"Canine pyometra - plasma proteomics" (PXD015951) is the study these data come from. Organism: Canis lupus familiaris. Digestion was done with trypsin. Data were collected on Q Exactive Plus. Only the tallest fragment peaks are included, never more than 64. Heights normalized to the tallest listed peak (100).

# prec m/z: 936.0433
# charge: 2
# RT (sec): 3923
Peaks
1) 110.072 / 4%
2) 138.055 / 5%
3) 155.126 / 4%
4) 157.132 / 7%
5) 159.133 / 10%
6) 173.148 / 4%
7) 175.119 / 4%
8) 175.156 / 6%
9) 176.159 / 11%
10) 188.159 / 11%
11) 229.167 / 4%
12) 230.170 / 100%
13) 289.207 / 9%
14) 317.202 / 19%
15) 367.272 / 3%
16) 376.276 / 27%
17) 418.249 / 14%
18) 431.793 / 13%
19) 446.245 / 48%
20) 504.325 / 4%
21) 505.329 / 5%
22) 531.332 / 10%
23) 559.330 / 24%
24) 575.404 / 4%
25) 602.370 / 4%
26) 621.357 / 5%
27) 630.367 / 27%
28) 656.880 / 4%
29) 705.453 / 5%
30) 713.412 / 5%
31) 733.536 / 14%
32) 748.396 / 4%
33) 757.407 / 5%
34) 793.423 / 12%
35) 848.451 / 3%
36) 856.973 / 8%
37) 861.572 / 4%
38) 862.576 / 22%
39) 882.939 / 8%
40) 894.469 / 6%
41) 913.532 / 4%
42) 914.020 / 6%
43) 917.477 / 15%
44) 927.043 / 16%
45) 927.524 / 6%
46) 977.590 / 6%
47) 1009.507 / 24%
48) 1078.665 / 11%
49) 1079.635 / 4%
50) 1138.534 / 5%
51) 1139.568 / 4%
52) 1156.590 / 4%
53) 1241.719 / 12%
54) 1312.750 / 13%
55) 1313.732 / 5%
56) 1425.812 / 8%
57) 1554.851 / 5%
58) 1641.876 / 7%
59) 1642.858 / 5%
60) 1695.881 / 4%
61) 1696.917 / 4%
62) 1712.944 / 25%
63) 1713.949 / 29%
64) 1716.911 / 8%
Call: (+229.16)-SEIAYTDEK(+229.16)K(+229.16)
Chance of being right: 0.99
Modifications: a TMT 6/10/11-plex tag on the N-terminus, a TMT 6/10/11-plex tag on K9 and a TMT 6/10/11-plex tag on K10 | Elemental formula: C75[13C]12H142N15[15N]3O26 | Precursor error: +3.4 ppm | Matched intensity: 64% | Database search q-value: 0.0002
Peak labels:
230.17	cleaved tag
289.21	a1
317.20	b1
376.28	y1
418.25	a2
446.25	b2
531.33	a3
559.33	b3
602.37	a4
621.36	y6²⁺
630.37	b4
656.88	y7²⁺
713.41	y8²⁺
733.54	y2
748.40	b9²⁺
793.42	b5
862.58	y3
894.47	b6
927.04	p-H2O²⁺
927.52	p-NH3²⁺
977.59	y4
1009.51	b7
1078.67	y5
1138.53	b8
1241.72	y6
1312.75	y7
1425.81	y8
1554.85	y9